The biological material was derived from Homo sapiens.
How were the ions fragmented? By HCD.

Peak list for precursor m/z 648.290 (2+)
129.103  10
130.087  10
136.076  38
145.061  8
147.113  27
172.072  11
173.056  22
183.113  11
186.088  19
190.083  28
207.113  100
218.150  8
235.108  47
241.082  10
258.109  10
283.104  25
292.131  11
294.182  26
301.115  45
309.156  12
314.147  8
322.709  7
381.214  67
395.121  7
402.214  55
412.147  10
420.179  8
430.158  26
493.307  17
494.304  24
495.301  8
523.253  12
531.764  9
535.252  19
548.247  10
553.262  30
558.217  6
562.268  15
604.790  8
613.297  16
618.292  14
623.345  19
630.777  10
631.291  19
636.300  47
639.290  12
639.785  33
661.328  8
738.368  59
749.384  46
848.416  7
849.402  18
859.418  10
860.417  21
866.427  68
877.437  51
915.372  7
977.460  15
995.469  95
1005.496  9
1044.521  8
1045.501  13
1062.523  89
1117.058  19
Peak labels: {"147.11": "y1", "294.18": "y2", "381.21": "y3", "623.35": "y5", "738.37": "y6", "866.43": "y7", "995.47": "y8", "562.27": "y9 2+", "173.06": "b2", "301.12": "b3", "430.16": "b4", "558.22": "b5", "915.37": "b8", "129.10": "y1-H2O", "130.09": "y1-NH3", "848.42": "y7-H2O", "849.40": "y7-NH3", "977.46": "y8-H2O", "553.26": "y9-H2O 2+", "283.10": "b3-H2O", "412.15": "b4-H2O", "145.06": "a2", "639.29": "p-H2O 2+", "639.79": "p-NH3 2+", "186.09": "internal GQ", "207.11": "internal SF-CO", "235.11": "internal SF", "258.11": "internal QE"}
Plausible peptides:
#1 DGQEQDELSFK	99%
Mods: none
Formula: C54H82N14O23
Calculated mass: 1294.5677 Da
Protein: Protein kinase C and casein kinase substrate in neurons protein 1 (PACSIN1, Q9BY11)
Position in protein: 397-407
Observed mass: 1294.565 Da
Residues the ladder does not order: D1-G2, E7-L8